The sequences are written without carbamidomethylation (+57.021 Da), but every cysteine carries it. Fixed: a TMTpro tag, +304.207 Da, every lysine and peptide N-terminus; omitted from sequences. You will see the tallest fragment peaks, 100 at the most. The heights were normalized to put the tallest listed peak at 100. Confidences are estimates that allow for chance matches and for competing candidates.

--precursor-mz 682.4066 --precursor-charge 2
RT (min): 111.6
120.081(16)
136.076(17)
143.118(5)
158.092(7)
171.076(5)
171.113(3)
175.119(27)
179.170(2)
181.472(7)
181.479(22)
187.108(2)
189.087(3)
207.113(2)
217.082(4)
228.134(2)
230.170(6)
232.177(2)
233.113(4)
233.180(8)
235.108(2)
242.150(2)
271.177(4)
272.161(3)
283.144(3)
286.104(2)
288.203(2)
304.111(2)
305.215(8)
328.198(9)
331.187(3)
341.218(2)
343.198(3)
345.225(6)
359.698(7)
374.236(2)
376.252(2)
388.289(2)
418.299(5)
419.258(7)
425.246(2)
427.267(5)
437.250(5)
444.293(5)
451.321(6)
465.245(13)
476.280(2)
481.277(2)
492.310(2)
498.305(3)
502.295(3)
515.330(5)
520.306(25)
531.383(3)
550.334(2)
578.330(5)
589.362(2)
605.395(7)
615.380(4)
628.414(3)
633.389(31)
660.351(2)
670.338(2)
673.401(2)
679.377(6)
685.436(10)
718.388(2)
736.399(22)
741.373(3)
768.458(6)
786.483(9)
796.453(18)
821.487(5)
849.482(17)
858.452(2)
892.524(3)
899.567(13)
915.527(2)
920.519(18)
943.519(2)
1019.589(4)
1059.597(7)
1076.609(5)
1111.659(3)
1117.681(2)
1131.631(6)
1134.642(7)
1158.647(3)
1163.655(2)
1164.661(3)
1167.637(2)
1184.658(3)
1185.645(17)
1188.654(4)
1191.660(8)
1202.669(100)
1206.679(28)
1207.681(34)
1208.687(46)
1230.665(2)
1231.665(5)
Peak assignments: 158.092 is y_1-NH3; 175.119 is y_1; 228.134 is internal AVG; 242.150 is internal GLA; 271.177 is y_2-NH3; 272.161 is internal LTG; 288.203 is y_2; 305.215 is tag ion; 328.198 is y_3-NH3; 341.218 is internal GLAV; 343.198 is internal TGLA; 345.225 is y_3; 427.267 is y_4-NH3; 437.250 is a_1; 444.293 is y_4; 465.245 is b_1; 498.305 is y_5-NH3; 515.330 is y_5; 550.334 is a_2; 578.330 is b_2; 628.414 is y_6; 673.401 is parent-H2O 2+; 679.377 is b_3; 685.436 is y_7; 718.388 is b_4-H2O; 736.399 is b_4; 786.483 is y_8; 821.487 is a_5; 849.482 is b_5; 892.524 is a_6; 899.567 is y_9; 920.519 is b_6; 1019.589 is b_7; 1076.609 is b_8
Potential peptides:
1. CLTGLAVGLR: 0.99
Modifications: only the fixed ones
Error: +0.6 ppm
Intensity explained: 30%
Cleavages seen: 9 of 9
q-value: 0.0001
Neutral mass: 1362.799 Da
Order taken from the database: none

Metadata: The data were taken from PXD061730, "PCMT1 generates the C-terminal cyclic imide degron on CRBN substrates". The study covers Homo sapiens and Mus musculus. Conditions of this sample: run type: fraction series; material: hippocampus; tmt channels: wild type and Crbn knockout mice (4 each); fraction: 7. Digested with trypsin. Spectra were recorded on Orbitrap Eclipse using HCD fragmentation.